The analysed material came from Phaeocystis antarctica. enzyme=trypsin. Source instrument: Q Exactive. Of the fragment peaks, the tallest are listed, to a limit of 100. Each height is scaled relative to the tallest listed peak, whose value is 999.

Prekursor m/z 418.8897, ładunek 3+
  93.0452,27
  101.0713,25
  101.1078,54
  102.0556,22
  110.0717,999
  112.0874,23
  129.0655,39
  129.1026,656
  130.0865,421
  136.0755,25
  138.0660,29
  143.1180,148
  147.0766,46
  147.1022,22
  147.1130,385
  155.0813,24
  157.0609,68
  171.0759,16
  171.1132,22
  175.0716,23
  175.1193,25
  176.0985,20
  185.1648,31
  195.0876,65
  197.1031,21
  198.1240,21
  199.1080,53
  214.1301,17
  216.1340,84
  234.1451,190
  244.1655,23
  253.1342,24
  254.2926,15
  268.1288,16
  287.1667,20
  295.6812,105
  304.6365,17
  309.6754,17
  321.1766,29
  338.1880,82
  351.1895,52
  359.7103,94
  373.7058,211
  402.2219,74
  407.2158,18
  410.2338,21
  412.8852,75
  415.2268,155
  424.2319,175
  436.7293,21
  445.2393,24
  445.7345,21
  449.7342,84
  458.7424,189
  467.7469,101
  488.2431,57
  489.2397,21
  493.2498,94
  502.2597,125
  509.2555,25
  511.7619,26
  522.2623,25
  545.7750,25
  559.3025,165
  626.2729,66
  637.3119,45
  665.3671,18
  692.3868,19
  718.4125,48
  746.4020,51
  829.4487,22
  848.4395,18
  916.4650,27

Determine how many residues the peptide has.
It has 13 residues.

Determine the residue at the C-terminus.
K = lysine.

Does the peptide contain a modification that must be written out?
No modification to report.

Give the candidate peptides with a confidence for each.
1. HGRPGIGATSSSK	very high

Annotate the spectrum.
y1+ 147.1130 | y2+ 234.1451 | y3+ 321.1766 | y5+ 509.2555 | y7+ 637.3119 | y12++ 559.3025 | b2+ 195.0876 | b3+ 351.1895 | b3++ 176.0985 | b5++ 253.1342 | b6++ 309.6754 | b7++ 338.1880 | b8+ 746.4020 | b8++ 373.7058 | b9++ 424.2319 | b10++ 467.7469 | y1-H2O+ 129.1026 | y1-NH3+ 130.0865 | y2-H2O+ 216.1340 | b5-NH3+ 488.2431 | b9-H2O+ 829.4487 | b9-H2O++ 415.2268 | b10-H2O+ 916.4650 | b10-H2O++ 458.7424 | b11-H2O++ 502.2597 | b12-H2O++ 545.7750 | a8+ 718.4125 | precursor-H2O+++ 412.8852 | int(GA-CO) 101.0713 | int(GA) 129.0655 | int(GI-CO) 143.1180 | int(SS-CO) 147.0766 | int(PG) 155.0813 | int(SS-H2O) 157.0609 | int(GI) 171.1132 | int(SS) 175.0716 | int(GR) 214.1301 | Imm-K 101.1078 | Imm-H 110.0717 | Imm-R-NH3 112.0874

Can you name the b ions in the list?
b2, b3, b5, b6, b7, b8, b9 and b10.